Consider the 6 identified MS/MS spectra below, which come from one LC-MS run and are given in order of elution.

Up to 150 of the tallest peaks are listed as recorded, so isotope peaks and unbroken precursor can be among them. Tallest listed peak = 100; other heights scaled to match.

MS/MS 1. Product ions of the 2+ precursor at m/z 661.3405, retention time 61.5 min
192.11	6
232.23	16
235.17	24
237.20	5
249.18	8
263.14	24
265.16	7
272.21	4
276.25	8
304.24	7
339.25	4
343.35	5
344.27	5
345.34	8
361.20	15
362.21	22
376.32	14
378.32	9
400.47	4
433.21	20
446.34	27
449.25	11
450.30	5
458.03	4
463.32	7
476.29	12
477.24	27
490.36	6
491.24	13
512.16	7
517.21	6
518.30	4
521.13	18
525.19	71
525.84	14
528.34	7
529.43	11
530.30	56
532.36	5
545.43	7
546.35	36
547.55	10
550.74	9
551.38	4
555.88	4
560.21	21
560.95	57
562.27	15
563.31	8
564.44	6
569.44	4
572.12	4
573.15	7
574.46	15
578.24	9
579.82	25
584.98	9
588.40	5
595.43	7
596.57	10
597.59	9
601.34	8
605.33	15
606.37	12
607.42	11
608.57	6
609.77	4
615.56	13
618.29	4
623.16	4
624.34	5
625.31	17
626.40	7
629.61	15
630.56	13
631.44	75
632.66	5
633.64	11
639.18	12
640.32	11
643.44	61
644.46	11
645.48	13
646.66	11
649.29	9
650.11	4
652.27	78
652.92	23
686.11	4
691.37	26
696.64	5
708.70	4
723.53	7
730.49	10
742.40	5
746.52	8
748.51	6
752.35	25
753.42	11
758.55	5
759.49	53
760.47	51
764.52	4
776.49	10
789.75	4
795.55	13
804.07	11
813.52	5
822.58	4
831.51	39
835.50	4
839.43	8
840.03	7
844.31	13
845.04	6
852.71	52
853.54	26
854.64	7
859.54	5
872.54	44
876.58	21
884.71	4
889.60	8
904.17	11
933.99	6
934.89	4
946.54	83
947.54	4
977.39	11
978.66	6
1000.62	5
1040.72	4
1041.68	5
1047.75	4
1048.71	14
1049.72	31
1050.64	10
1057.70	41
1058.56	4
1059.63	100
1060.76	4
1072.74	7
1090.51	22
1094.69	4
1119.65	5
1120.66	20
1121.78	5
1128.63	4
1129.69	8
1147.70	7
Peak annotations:
y4	546.35
y5 +V	645.48
y6 +N	759.49
y7 +L	872.54
y9 +GQ	1057.70
b2 +YT	265.16
b7	776.49
b8 +L	889.60
b10 +EE	1147.70
y4-H2O	528.34
y6-NH3	742.40
b5-H2O	545.43
b10-H2O	1129.69
a2	237.20
y3 or b4-NH3	433.21
y9^2 or y4-NH3	529.43
prec-H2O^2	652.27
y4 isotope	547.55
y9 isotope	1058.56
Call: YTGQLNVLEER
Estimated probability: 99%
Calculated monoisotopic mass: 1320.6674 Da
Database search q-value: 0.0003
Taxon: Staphylococcus aureus

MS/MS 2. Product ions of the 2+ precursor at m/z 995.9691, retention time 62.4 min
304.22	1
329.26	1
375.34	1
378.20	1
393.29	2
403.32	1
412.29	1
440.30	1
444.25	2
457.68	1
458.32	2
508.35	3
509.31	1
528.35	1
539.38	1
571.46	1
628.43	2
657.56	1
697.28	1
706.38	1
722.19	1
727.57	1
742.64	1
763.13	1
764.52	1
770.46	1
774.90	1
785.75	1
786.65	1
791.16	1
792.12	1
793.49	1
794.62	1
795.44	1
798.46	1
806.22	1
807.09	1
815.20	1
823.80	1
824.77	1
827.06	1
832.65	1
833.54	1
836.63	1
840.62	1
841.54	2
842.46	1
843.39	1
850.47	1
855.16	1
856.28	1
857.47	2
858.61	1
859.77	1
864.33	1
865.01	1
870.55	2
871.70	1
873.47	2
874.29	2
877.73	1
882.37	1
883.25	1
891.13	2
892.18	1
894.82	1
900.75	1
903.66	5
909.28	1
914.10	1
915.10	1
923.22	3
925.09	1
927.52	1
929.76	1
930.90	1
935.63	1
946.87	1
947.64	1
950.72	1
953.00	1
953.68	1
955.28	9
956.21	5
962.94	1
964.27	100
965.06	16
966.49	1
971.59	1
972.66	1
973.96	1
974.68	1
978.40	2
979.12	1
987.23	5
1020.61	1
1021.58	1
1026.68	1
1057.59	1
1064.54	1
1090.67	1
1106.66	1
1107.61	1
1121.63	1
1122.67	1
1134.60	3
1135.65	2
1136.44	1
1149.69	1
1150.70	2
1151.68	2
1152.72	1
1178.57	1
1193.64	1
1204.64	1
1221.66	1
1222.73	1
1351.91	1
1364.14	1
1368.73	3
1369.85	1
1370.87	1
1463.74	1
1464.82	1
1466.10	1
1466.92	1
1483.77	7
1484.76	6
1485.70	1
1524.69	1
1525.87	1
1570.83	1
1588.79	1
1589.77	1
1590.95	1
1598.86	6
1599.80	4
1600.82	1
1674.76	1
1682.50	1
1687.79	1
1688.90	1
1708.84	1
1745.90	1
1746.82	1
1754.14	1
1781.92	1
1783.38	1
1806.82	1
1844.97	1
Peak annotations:
y3 +M(ox)VK	393.29
y4 +D	508.35
b7	870.55
b9 +TY	1134.60
b11 +SF	1368.73
b12 +D	1483.77
b13 +D	1598.86
prec-H2O^2	987.23
y4 isotope	509.31
b7 isotope	871.70
b9 isotope	1135.65
b11 isotope	1369.85
b12 isotope	1484.76
b13 isotope	1599.80
Call: FRVPQNQTYSFDDM(ox)VK
Estimated probability: 90%
Calculated monoisotopic mass: 1989.9255 Da
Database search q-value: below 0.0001
Taxon: Staphylococcus aureus

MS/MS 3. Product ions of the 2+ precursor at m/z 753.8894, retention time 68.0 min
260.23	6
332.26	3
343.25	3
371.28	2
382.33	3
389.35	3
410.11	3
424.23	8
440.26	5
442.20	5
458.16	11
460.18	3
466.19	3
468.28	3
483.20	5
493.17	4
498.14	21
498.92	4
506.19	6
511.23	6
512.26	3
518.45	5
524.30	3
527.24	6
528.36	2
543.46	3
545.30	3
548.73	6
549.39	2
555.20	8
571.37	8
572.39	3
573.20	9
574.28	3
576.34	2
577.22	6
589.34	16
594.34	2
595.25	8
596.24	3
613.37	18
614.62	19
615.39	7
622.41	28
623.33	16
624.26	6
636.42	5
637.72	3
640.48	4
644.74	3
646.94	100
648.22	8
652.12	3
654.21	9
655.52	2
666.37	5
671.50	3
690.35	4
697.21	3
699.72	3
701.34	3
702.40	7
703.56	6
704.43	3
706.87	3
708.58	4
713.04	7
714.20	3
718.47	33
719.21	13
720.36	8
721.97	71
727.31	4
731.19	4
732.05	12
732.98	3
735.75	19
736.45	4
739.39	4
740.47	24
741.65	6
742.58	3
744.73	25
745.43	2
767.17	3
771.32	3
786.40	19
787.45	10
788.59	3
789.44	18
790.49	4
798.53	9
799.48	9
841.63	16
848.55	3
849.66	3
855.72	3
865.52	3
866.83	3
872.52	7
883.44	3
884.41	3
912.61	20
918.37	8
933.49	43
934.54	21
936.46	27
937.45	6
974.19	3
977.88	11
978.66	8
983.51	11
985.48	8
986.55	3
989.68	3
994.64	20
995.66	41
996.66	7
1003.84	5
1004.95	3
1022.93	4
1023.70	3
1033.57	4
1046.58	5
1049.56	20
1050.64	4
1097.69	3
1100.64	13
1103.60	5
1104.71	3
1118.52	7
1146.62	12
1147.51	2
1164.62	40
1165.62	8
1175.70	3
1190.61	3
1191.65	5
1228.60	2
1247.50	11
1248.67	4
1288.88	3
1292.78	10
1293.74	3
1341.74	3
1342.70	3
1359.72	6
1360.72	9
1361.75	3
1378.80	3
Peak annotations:
y2 +LK	260.23
y3 +E	389.35
y5 +AE	589.34
y6 +E	718.47
y8 +M(ox)A	936.46
y9 +I	1049.56
y10 +D	1164.62
y11 +K	1292.78
y11^2	646.94
b3 +TLK	343.25
b4 +D	458.16
b10	1118.52
b11 +E	1247.50
b12 +L	1360.72
y3-H2O	371.28
y10-H2O	1146.62
b4-H2O	440.26
b10-H2O	1100.64
b12-H2O	1342.70
a5	543.46
y7 or b7	789.44
b8 or y8-H2O	918.37
prec-H2O^2	744.73
y8 isotope	937.45
y9 isotope	1050.64
y10 isotope	1165.62
b11 isotope	1248.67
y11 isotope	1293.74
b12 isotope	1361.75
Call: TLKDIM(ox)AEAEELK
Estimated probability: 99%
Calculated monoisotopic mass: 1505.7647 Da
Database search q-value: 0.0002
Taxon: Staphylococcus aureus

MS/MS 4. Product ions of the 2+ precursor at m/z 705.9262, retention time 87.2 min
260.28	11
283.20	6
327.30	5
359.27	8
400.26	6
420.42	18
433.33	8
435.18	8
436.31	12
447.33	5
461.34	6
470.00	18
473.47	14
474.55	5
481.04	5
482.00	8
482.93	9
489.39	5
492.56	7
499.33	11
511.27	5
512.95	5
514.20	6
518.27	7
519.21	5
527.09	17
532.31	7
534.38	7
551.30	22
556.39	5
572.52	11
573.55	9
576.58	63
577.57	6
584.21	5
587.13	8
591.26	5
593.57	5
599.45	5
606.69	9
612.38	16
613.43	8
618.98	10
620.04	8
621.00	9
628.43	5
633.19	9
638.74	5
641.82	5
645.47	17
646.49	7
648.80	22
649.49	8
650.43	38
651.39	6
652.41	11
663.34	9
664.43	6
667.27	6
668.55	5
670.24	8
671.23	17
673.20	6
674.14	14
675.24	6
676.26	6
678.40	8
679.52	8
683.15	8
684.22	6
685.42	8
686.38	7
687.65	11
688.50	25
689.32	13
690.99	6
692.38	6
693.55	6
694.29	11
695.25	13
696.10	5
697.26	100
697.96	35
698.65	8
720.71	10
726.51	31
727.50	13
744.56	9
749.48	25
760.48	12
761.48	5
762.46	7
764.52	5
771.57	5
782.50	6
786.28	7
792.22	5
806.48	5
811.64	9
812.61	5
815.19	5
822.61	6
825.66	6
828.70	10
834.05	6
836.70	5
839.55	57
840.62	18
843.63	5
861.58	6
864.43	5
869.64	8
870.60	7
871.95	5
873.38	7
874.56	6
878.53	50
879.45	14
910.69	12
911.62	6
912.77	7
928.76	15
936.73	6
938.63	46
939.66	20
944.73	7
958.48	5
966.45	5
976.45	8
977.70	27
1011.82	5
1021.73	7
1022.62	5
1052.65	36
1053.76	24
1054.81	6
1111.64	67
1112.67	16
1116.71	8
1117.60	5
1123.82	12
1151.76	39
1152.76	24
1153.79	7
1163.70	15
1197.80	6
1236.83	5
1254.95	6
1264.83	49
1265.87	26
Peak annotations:
y2 +LK	260.28
y3 +V	359.27
y4 +N	473.47
y5 +V	572.52
y6 +I	685.42
y9 +VLN	1011.82
b3 +RNE	400.26
b4 +V	499.33
b5 +L	612.38
b6 +N	726.51
b7 +I	839.55
b8 +V	938.63
b9 +N	1052.65
b10 +V	1151.76
b10^2	576.58
b11 +L	1264.83
y6-NH3	668.55
b7-NH3	822.61
prec-H2O^2	697.26
y4 isotope	474.55
b5 isotope	613.43
b6 isotope	727.50
b7 isotope	840.62
b8 isotope	939.66
b9 isotope	1053.76
b10 isotope	1152.76
b11 isotope	1265.87
Call: RNEVLNIVNVLK
Estimated probability: 99%
Calculated monoisotopic mass: 1409.8354 Da
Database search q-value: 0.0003
Taxon: Staphylococcus aureus

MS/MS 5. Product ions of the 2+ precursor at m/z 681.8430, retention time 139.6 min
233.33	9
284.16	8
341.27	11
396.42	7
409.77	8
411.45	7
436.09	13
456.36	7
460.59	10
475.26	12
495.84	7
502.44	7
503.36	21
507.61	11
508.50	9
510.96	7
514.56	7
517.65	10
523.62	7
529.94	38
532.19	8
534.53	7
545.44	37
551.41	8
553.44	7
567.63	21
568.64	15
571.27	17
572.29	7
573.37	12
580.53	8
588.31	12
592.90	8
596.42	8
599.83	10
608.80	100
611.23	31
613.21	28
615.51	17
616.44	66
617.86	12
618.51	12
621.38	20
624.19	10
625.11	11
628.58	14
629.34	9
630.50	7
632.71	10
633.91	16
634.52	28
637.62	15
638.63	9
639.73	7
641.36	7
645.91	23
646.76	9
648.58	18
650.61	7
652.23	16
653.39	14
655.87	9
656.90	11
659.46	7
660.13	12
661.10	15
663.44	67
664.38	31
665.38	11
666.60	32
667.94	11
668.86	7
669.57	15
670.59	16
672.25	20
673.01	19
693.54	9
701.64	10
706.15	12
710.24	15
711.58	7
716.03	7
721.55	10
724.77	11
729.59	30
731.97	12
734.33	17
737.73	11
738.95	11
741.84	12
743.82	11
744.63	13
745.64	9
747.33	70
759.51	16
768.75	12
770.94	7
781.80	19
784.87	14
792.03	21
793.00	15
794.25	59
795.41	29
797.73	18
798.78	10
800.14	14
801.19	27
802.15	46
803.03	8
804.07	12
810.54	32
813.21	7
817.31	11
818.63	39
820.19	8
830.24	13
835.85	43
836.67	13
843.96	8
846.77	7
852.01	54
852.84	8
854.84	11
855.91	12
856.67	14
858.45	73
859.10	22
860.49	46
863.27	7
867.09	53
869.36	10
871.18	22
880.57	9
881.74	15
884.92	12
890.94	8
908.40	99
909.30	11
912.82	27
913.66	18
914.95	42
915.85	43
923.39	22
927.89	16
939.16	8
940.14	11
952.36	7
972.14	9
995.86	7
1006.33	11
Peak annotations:
y5	545.44
y6 +A	616.44
y7 +L	729.59
y8 +M	860.49
b4	503.36
b5 +M	634.52
b6 +L	747.33
b7 +A	818.63
y7-H2O	711.58
Call: (pyro)-QMFIMLAPTAEK
Estimated probability: 90%
Calculated monoisotopic mass: 1361.6723 Da
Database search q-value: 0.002
Taxon: Staphylococcus aureus

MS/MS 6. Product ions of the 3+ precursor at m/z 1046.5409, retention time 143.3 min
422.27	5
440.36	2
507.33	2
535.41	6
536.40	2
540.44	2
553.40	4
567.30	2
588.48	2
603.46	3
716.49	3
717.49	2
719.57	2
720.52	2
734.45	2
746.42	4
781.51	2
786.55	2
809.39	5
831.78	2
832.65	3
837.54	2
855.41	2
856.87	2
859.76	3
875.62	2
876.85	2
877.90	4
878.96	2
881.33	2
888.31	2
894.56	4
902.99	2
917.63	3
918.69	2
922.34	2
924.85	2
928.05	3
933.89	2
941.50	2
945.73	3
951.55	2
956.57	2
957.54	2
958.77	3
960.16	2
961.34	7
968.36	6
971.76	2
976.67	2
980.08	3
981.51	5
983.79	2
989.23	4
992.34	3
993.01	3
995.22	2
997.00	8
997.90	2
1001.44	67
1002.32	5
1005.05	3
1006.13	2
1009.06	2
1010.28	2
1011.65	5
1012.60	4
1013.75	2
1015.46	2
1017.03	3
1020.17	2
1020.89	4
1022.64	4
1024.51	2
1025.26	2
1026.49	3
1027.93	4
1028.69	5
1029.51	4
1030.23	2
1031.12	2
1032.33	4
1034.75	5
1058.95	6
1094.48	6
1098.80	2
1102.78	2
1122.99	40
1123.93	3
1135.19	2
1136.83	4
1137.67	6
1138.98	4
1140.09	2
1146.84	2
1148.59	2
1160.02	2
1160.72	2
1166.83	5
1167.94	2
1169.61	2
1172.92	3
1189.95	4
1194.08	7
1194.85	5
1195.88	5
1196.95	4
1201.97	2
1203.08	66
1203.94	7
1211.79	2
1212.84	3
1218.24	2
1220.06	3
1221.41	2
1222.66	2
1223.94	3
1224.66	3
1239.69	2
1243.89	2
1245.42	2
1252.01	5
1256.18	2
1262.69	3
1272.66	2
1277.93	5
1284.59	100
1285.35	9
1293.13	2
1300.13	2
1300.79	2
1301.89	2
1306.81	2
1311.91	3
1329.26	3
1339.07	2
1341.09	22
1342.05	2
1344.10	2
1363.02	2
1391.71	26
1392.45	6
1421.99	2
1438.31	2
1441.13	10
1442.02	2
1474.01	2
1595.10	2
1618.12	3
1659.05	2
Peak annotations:
y6	746.42
y10	1166.83
y18^2	1001.44
y21^2 +GAD	1122.99
y22^2 +C(cam)	1203.08
y23^2 +Y	1284.59
y24^2 +L	1341.09
y25^2 +T	1391.71
y26^2 +V	1441.13
b8	951.55
y10 isotope	1167.94
Call: EQVTLYC(cam)GADPTADSLHIGHLLPFLTLR
Estimated probability: 90%
Calculated monoisotopic mass: 3136.6016 Da
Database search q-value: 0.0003
Taxon: Staphylococcus aureus

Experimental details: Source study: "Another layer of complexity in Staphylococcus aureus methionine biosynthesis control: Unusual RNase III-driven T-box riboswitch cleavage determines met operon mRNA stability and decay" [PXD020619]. Organism of origin: Staphylococcus aureus subsp. aureus str. Newman. Recorded for this sample: strain: Newman; material: cells; medium: chemically defined medium without methionine; treatment: methionine addition after methionine deprivation; dose: 10 mM methionine; time: 60 min after methionine addition; method: Orbitrap Elite, label-free. The enzyme used for digestion was trypsin. Note that fragmentation was by CID. Fragment masses are of low resolution, good to about 0.5 m/z.